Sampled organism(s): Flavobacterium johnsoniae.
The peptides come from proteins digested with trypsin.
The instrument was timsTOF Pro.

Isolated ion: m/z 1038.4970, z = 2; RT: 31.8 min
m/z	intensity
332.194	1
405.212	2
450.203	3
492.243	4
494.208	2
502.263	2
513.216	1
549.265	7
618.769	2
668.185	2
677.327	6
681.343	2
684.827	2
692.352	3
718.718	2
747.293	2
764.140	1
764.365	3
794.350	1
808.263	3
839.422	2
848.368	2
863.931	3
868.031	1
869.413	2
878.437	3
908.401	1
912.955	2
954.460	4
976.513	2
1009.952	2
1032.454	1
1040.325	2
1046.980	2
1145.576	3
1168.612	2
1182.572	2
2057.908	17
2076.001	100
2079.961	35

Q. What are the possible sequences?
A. YASQVQSGSTIDFTVSGSNK
How sure: 99%

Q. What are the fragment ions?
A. 405.212 y4 | 450.203 b4 | 492.243 y5 | 549.265 b5 | 677.327 b6 | 692.352 y7 | 764.365 b7 | 839.422 y8 | 869.413 y17-NH3++ | 908.401 b9 | 954.460 y9 | 2076.001 precursor

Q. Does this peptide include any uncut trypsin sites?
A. No.

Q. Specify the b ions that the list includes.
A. b4, b5, b6, b7 and b9.

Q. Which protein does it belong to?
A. Membrane fusion protein, multidrug efflux system (SAMN05444388_11043, A0A1M6TX64), residues 211 to 230.